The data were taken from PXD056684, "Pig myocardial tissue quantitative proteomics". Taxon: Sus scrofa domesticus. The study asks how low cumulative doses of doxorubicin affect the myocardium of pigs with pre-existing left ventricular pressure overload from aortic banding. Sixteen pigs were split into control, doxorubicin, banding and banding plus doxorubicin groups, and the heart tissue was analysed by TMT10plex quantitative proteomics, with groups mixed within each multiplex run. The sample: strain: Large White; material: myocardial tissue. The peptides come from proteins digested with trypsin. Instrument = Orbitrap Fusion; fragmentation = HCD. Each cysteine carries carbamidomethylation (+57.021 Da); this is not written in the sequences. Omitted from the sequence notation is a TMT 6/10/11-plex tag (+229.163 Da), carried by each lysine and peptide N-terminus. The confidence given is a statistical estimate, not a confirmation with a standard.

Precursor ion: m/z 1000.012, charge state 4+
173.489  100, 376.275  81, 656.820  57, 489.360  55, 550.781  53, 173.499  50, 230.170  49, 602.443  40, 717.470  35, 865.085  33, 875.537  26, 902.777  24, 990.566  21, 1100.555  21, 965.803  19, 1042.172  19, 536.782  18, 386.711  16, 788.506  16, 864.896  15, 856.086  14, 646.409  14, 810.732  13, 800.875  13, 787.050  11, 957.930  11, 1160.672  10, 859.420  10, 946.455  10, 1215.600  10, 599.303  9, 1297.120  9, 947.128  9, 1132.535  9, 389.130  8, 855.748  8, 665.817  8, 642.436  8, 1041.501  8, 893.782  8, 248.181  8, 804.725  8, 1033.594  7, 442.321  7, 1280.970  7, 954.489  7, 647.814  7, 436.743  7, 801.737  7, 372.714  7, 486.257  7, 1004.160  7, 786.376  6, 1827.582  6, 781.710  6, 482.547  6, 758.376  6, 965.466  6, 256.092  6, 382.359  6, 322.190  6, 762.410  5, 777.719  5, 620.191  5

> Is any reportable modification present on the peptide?
Yes, this peptide carries deamidation on N24.

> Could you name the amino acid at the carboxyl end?
Lysine (K)

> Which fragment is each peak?
230.170,tag ion
322.190,b3++
376.275,y1
386.711,b4++
389.130,N(+0.98)SAD internal
486.257,b6++
489.360,y2
550.781,b7++
599.303,b8++
602.443,y3
647.814,b9-H2O++
656.820,b9++
717.470,y4
787.050,b17+++
788.506,y5
810.732,b18+++
864.896,b13++
865.085,b19+++
875.537,y6
902.777,b20+++
946.455,b21+++
954.489,b6-NH3
957.930,b15++
965.466,b22+++
965.803,b22+++ isotope
990.566,y7
1033.594,y15-NH3++
1041.501,b24+++
1100.555,b7
1132.535,b27+++
1160.672,y9
1215.600,b18++
1297.120,b19++

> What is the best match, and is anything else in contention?
- QREEQAEPDGTEEADKSAYLMGLN(+0.98)SADLLK, firm

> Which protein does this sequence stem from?
Myosin-7 (MYH7, P79293), residues 368 to 397 (shared; other genes: 15).

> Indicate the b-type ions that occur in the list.
b3, b4, b6, b7, b8, b9, b13, b15, b17, b18, b19, b20, b21, b22, b24 and b27.